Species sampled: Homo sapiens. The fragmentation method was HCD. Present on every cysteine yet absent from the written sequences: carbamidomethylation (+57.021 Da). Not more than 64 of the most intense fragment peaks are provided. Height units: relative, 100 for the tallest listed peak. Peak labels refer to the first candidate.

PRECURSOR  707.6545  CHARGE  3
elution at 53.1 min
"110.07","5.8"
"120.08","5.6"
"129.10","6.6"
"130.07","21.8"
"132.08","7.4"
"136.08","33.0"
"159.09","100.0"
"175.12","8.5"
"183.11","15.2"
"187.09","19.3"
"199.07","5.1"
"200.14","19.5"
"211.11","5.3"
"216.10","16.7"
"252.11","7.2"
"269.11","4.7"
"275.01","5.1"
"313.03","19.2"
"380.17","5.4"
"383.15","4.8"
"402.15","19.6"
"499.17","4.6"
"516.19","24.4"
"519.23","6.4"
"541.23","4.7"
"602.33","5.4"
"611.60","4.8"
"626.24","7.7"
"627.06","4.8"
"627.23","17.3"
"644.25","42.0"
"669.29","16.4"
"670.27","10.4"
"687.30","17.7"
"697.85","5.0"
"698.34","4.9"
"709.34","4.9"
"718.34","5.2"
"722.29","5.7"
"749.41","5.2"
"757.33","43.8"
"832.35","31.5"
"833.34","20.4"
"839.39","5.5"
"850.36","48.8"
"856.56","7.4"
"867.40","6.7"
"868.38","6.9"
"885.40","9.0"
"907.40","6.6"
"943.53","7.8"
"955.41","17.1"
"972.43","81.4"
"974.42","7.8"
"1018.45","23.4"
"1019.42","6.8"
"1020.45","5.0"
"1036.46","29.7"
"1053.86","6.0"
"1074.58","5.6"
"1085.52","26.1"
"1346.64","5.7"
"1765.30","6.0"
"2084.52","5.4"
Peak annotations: H immonium = 110.07; Y immonium = 136.08; W immonium = 159.09; a2 = 200.14; b2-NH3 = 211.11; internal SQ = 216.10; internal NH = 252.11; internal HM = 269.11; internal QNH = 380.17; internal NHM = 383.15; y3 = 402.15; y4-NH3 = 499.17; y4 = 516.19; b6-NH3 = 541.23; y5-NH3 = 627.23; y5 = 644.25; b7-H2O = 669.29; b7-NH3 = 670.27; b7 = 687.30; y6 = 757.33; b8-H2O = 832.35; b8-NH3 = 833.34; b8 = 850.36; y7-NH3 = 868.38; y7 = 885.40; y8-NH3 = 955.41; y8 = 972.43; b9-H2O = 1018.45; b9-NH3 = 1019.42; b9 = 1036.46; y9 = 1085.52
Leading candidate: QVGGSEEYWLSQIQNHMN(deam) [very high, 98%]
Mods: deamidation on N18
Calculated mass: 2119.9269 Da
Precursor mass error: +6.9 ppm
Matched intensity: 74%
Taxon: Homo sapiens
Precursor neutral mass: 2119.942 Da
Order not fixed by the main ion series: Q1-E7, H16-N18